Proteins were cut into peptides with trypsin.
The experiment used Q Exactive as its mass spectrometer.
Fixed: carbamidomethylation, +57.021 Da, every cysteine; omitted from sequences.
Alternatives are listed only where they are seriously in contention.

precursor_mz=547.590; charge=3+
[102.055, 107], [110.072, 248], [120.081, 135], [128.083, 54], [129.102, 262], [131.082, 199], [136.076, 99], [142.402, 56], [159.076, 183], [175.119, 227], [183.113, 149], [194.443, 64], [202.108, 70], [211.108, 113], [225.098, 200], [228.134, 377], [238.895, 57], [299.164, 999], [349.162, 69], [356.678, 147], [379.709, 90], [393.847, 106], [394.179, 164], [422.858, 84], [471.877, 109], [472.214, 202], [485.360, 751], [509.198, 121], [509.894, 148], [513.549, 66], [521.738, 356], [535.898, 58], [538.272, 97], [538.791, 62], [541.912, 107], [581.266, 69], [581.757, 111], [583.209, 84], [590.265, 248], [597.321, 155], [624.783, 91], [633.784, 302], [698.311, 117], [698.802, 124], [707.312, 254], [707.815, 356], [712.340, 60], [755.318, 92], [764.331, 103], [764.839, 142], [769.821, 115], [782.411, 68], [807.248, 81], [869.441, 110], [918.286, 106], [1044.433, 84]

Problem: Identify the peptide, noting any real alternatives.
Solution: LNFSHGSADDHRER
Probability correct: 99%
Next best: nothing close

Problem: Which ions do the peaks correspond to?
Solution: y1 = 175.119, y4 = 597.321, y4^2 = 299.164, y5 = 712.340, y5^2 = 356.678, y9^2 = 521.738, y10^2 = 590.265, y11^2 = 633.784, y11^3 = 422.858, y12^2 = 707.312, y12^3 = 471.877, y13^2 = 764.331, y13^3 = 509.894, b2 = 228.134, b10 = 1044.433, y10-H2O^2 = 581.266, y10-NH3^2 = 581.757, y11-H2O^2 = 624.783, y12-H2O^2 = 698.311, y12-NH3^2 = 698.802, b2-NH3 = 211.108, precursor-NH3^3 = 541.912, int(SA-CO) = 131.082, int(SA) = 159.076, int(SH) = 225.098, imm. E = 102.055, imm. H = 110.072, imm. F = 120.081, y12^2 isotope = 707.815, y13^2 isotope = 764.839